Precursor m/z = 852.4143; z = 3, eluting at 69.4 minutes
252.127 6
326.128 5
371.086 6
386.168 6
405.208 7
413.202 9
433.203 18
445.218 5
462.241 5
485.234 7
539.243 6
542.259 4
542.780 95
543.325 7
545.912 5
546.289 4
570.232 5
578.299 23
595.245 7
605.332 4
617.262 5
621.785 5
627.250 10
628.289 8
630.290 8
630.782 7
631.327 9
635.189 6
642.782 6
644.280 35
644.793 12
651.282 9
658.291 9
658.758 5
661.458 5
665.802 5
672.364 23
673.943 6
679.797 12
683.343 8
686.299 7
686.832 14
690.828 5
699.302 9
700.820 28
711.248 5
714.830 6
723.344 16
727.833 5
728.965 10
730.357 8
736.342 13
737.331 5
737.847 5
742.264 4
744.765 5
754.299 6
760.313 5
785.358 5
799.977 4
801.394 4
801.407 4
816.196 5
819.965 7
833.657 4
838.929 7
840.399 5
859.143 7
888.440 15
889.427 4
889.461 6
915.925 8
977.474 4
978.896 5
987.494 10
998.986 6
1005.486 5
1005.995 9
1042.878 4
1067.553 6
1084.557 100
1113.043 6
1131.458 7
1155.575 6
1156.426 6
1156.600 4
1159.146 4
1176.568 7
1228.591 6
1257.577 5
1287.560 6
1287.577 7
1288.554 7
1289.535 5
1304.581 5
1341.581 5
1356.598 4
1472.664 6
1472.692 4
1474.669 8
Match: VDFALSC[Carbamidomethyl]HEDLLAPVSEPIEWK - 90%
Chemical formula: C116H175N27O36S | Calculated mass: 2554.2414 Da | Error: -7.9 ppm | Share of listed intensity explained: 45% | Bonds covered: 10 of 21 | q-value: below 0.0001 | Observed mass: 2554.221 Da | Residues the ladder does not order: D2-A4, S6-L11, P18-K22
Fragment ions: a4 405.208, int. PVSE 413.202, b4 433.203, y9(2+) 542.780, b5 546.289, y10(2+) 578.299, b11(2+) 644.280, y5 672.364, b12(2+) 700.820, b13(2+) 736.342, y6 801.407, y7 888.440, y8 987.494, y17(2+) 1005.486, y17(2+)+i 1005.995, y9 1084.557, y21(2+) 1228.591, b11 1287.560, b11+i 1288.554

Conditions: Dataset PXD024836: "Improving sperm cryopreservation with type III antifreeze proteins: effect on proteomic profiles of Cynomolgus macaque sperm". Experimental condition: organism: Macaca fascicularis; material: sperm. The peptides result from digestion with trypsin. Mass spectrometer used: timsTOF Pro.